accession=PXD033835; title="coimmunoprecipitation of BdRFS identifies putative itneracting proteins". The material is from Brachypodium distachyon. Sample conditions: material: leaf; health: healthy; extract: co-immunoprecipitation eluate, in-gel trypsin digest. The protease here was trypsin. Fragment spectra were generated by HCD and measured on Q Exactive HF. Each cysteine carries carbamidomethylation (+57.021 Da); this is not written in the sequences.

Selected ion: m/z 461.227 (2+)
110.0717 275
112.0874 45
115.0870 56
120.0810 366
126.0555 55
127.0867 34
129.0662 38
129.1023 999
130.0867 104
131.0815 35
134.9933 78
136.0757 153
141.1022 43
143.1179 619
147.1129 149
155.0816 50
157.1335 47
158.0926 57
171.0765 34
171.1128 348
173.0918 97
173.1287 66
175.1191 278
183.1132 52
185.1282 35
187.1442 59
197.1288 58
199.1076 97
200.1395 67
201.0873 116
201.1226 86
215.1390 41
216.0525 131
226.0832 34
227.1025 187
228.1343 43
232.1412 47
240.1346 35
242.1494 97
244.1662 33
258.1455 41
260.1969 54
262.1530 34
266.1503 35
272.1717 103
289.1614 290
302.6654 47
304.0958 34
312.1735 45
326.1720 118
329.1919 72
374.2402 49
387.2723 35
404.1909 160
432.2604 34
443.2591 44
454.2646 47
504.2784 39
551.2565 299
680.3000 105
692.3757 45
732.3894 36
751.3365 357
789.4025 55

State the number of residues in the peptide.
9 amino acid residues.

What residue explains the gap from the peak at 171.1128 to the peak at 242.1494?
Difference 71.0366, in line with alanine (A) (residue mass 71.0371).

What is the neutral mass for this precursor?
It comes to 920.439 Da, via (m/z − 1.00728) × 2.

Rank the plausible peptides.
{"AVAEFN(+0.98)GGR": "secure"}

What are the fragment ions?
y1 175.1191
y2 232.1412
y3 289.1614
y4 404.1909
y5 551.2565
y6 680.3000
y7 751.3365
b2 171.1128
b3 242.1494
y1-NH3 158.0926
a2 143.1179
internal AE-CO 173.0918
internal AE 201.0873
immonium R-NH3 112.0874
immonium F 120.0810

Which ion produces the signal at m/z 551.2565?
The signal at m/z 551.2565 is annotated y5: the last 5 residues (FNGGR), charge 1+.

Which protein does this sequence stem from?
HTH La-type RNA-binding domain-containing protein (LOC100831659, I1I957), residues 261 to 269.